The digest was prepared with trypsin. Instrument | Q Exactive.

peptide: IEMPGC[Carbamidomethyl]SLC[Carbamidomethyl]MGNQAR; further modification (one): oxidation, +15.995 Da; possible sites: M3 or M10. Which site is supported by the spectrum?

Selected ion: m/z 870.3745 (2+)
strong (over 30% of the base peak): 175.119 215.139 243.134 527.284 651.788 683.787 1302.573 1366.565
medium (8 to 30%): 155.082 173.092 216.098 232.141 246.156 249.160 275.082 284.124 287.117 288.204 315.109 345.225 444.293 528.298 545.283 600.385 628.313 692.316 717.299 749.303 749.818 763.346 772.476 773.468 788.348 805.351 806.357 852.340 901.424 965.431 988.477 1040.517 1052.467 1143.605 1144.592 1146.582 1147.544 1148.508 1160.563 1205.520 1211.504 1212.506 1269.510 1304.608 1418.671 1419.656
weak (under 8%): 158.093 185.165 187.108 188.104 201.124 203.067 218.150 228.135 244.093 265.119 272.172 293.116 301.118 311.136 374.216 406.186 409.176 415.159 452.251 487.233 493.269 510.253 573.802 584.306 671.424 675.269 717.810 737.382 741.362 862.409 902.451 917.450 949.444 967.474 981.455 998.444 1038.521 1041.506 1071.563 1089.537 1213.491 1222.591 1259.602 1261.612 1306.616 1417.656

M10 is the site: IEMPGC[Carbamidomethyl]SLC[Carbamidomethyl]M[Oxidation]GNQAR. The assignment to M10 agrees with y12^2 at 683.787, y7 at 852.340 and y12 at 1366.565, while the assignment to M3 does not.

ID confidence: 0.99
Matched peaks:
- 158.09: y1-NH3
- 175.12: y1
- 215.14: a2
- 243.13: b2
- 246.16: y2
- 374.22: y3
- 545.28: y5
- 628.31: y6-CH4SO
- 651.79: y12-CH4SO^2
- 675.27: y12-NH3^2
- 683.79: y12^2
- 692.32: y6
- 749.30: y13^2
- 788.35: y7-CH4SO
- 852.34: y7
- 965.43: y8
- 1052.47: y9
- 1205.52: y11-CH4SO
- 1212.51: y10
- 1269.51: y11
- 1302.57: y12-CH4SO
- 1366.57: y12